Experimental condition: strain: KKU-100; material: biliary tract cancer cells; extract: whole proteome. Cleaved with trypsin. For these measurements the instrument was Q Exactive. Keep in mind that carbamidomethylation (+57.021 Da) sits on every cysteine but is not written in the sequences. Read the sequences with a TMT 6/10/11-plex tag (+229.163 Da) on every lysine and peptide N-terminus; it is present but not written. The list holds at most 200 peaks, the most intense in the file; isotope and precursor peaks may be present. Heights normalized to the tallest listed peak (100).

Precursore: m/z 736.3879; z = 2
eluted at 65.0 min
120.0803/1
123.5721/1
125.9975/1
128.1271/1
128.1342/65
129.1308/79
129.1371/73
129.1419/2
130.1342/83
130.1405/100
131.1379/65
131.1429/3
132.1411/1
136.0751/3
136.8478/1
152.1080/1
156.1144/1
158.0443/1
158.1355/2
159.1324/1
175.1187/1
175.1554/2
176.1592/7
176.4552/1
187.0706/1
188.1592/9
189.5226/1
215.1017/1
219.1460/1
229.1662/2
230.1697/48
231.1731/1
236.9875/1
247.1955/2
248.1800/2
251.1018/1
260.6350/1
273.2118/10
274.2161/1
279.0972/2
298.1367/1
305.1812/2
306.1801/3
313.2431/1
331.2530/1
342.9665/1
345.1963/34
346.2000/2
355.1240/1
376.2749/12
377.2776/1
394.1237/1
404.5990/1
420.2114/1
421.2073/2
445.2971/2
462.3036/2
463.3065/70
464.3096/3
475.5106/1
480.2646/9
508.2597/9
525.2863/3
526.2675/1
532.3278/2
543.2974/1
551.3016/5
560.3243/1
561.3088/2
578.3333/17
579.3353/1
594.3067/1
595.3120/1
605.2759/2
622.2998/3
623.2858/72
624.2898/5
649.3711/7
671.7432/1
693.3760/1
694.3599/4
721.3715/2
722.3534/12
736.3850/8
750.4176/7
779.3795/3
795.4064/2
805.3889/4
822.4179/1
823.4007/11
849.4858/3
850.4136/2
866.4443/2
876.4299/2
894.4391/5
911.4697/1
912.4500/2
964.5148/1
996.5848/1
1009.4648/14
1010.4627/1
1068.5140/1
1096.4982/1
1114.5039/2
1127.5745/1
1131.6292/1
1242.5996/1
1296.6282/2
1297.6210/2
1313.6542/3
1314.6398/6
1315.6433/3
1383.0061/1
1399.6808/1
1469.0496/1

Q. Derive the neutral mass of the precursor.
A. 1470.761 Da, calculated as (m/z − 1.00728) × 2.

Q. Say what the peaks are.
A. y1 376.2749; y2 463.3065; y3 578.3333; y4 649.3711; y5 750.4176; y6 849.4858; y7 964.5148; y8 1127.5745; b1 345.1963; b2 508.2597; b3 623.2858; b4 722.3534; b5 823.4007; b6 894.4391; b7 1009.4648; b8 1096.4982; y2-H2O 445.2971; y3-H2O 560.3243; y3-NH3 561.3088; b3-H2O 605.2759; b5-H2O 805.3889; b6-H2O 876.4299; a2 480.2646; a4 694.3599; a5 795.4064; a6 866.4443; prec++ 736.3850; internal AN[Deamidated] 187.0706; internal N[Deamidated]V 215.1017; internal YN[Deamidated]-CO 251.1018; internal YN[Deamidated] 279.0972; imm(Y) 136.0751; whole tag 230.1697; reporter 128.1271; reporter 128.1342; reporter 129.1308; reporter 129.1371; reporter 129.1419; reporter 130.1342; reporter 130.1405; reporter 131.1379; reporter 131.1429; reporter 13C 132.1411; whole tag 13C 231.1731; b1 13C 346.2000; y1 13C 377.2776; y2 13C 464.3096; y3 13C 579.3353; b3 13C 624.2898; b7 13C 1010.4627

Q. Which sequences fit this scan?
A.
  DYN[Deamidated]VTAN[Deamidated]SK	almost certain, 99%

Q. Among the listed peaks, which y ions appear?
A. y1, y2, y3, y4, y5, y6, y7 and y8.

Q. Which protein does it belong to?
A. L-lactate dehydrogenase A chain (LDHA, P00338), residues 82 to 90.

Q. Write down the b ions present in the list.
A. b1, b2, b3, b4, b5, b6, b7 and b8.

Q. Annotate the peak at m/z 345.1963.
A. m/z 345.1963 = b1; the first residue (D), charge 1+.